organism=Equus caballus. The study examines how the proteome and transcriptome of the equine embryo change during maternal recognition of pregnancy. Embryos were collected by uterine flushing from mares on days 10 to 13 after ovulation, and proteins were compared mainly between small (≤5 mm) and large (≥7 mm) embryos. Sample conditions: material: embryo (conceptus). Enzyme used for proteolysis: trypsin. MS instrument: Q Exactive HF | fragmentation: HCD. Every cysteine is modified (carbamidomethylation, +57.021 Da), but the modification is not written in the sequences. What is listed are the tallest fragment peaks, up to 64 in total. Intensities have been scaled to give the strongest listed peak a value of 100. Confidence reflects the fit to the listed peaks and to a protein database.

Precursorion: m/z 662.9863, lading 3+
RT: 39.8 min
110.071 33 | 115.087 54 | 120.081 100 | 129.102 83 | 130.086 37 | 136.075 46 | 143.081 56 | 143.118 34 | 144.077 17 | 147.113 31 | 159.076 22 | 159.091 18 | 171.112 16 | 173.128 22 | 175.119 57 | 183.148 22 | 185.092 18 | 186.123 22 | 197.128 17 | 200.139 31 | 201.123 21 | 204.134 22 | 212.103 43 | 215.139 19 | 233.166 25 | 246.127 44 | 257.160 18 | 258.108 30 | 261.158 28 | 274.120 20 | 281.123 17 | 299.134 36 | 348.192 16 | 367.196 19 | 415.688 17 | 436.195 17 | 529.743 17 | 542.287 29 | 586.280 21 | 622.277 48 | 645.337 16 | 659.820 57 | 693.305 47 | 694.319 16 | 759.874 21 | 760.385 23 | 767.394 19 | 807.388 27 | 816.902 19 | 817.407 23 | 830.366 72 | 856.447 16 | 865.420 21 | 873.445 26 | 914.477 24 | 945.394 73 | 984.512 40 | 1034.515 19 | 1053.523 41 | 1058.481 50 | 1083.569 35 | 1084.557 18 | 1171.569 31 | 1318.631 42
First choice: AADPNSIFLIDHAWTCR
Assignment confidence: 99%
Formula: C88H131N25O26S | Monoisotopic mass: 1985.9418 Da | Matched intensity: 56% | Bonds covered: 13 of 16 | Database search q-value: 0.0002 | Source protein: Tubulin tyrosine ligase like 12 (TTLL12, F6WRP1) | Protein positions: 125-141 | Neutral mass: 1985.937 Da | Order not fixed by the main ion series: S6-I7, T15-C16
What each peak is: 110.071 -> imm. H; 115.087 -> a2+; 120.081 -> imm. F; 143.081 -> b2+; 159.091 -> imm. W; 173.128 -> internal SI-CO; 175.119 -> y1+; 201.123 -> internal SI; 212.103 -> internal PN; 233.166 -> internal IF-CO; 258.108 -> b3+; 261.158 -> internal IF; 281.123 -> internal PNS-H2O; 299.134 -> internal PNS; 348.192 -> internal SIF; 415.688 -> y6++; 436.195 -> y3+; 529.743 -> y8++; 586.280 -> y9++; 622.277 -> y4+; 659.820 -> y10++; 693.305 -> y5+; 759.874 -> y12++; 816.902 -> y13++; 817.407 -> y13++ M+1; 830.366 -> y6+; 865.420 -> y14++; 945.394 -> y7+; 1058.481 -> y8+; 1171.569 -> y9+; 1318.631 -> y10+